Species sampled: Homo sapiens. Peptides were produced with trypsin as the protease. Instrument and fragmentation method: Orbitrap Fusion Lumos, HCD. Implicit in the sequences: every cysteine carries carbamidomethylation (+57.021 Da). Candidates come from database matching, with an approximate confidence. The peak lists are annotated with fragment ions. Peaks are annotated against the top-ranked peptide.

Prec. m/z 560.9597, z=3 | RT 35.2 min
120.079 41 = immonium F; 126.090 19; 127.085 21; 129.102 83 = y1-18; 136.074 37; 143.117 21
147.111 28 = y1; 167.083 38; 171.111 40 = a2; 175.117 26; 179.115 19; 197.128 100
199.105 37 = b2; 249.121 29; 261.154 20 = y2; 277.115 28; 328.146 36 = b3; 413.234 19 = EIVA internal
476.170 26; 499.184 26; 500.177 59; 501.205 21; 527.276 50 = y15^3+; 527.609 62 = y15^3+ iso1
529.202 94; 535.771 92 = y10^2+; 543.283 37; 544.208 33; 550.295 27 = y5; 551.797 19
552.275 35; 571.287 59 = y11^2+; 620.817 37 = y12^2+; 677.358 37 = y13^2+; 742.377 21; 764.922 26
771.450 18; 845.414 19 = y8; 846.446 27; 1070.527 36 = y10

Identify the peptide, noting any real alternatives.
TPEIVAPQSAHAAFNK
Reliability: confident, 99%